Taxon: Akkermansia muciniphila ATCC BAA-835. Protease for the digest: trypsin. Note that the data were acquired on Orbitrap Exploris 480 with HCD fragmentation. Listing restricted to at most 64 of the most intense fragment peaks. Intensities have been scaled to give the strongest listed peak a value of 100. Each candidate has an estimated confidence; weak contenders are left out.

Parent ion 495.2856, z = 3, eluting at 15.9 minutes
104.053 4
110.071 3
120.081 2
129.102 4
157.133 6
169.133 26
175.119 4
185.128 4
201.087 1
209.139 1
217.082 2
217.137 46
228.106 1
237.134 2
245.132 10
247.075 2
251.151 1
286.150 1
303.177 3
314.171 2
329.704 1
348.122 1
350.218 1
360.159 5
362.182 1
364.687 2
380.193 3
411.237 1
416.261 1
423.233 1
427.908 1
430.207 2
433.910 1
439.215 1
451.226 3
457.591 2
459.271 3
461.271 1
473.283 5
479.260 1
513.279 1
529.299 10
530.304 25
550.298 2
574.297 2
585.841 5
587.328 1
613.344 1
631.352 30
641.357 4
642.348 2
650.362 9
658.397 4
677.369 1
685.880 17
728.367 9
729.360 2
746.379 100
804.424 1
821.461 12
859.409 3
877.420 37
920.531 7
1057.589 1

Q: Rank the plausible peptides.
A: LAELHVYKANAVR
How sure: 0.99

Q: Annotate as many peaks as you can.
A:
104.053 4 unassigned
110.071 3 imm. H
120.081 2 unassigned
129.102 4 unassigned
157.133 6 a2
169.133 26 unassigned
175.119 4 y1
185.128 4 b2
201.087 1 unassigned
209.139 1 unassigned
217.082 2 unassigned
217.137 46 unassigned
228.106 1 unassigned
237.134 2 unassigned
245.132 10 unassigned
247.075 2 unassigned
251.151 1 unassigned
286.150 1 unassigned
303.177 3 unassigned
314.171 2 b3
329.704 1 y6++
348.122 1 unassigned
350.218 1 internal LHV
360.159 5 unassigned
362.182 1 internal ELH-H2O
364.687 2 unassigned
380.193 3 internal ELH
411.237 1 y7++
416.261 1 unassigned
423.233 1 unassigned
427.908 1 unassigned
430.207 2 unassigned
433.910 1 y11+++
439.215 1 unassigned
451.226 3 unassigned
457.591 2 y12+++
459.271 3 y4
461.271 1 unassigned
473.283 5 unassigned
479.260 1 internal ELHV
513.279 1 y5-NH3
529.299 10 y9++
530.304 25 y5
550.298 2 unassigned
574.297 2 unassigned
585.841 5 y10++
587.328 1 unassigned
613.344 1 unassigned
631.352 30 unassigned
641.357 4 y11-H2O++
642.348 2 unassigned
650.362 9 y11++
658.397 4 y6
677.369 1 y12-NH3++
685.880 17 y12++
728.367 9 unassigned
729.360 2 unassigned
746.379 100 unassigned
804.424 1 unassigned
821.461 12 y7
859.409 3 unassigned
877.420 37 unassigned
920.531 7 y8
1057.589 1 y9